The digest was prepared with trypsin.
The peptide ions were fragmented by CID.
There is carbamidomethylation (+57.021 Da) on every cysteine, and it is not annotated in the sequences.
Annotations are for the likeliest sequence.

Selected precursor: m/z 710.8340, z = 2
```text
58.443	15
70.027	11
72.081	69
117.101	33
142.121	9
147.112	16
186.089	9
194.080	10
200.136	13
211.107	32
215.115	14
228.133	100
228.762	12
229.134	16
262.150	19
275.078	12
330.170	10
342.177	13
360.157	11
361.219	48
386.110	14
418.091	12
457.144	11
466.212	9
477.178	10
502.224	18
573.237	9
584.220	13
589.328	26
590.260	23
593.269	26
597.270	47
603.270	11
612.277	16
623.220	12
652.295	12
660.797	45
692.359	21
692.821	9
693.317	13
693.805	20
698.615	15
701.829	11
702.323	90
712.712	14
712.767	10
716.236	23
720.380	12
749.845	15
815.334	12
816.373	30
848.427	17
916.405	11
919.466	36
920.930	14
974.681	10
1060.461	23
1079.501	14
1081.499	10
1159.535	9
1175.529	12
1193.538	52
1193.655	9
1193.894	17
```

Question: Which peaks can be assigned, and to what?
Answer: {"y2 +SR": 262.15, "y3 +V": 361.22, "y5 +EV": 589.33, "y6 +M": 720.38, "y7 +Q": 848.43, "y8 +A": 919.47, "y9 +C": 1079.50, "y10 +N": 1193.54, "y10++": 597.27, "b2 +VQ": 228.13, "b3 +N": 342.18, "b5 +CA": 573.24, "b9": 1060.46, "b10 +V": 1159.54, "y10-H2O": 1175.53, "y11-H2O++": 652.30, "b2-NH3": 211.11, "a2": 200.14, "precursor-H2O++": 701.83, "precursor-NH3++": 702.32, "internal NC": 275.08, "internal MEV": 360.16, "immonium V": 72.08}

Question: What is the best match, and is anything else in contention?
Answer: VQNCAQMEVVSR
ID confidence: confident

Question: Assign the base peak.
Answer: The peak at m/z 228.133 is b2: the first 2 residues (VQ), charge 1+.

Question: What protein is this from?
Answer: Dpy-19 like 2 (DPY19L2, A0A3Q2GVU4), residues 78 to 89.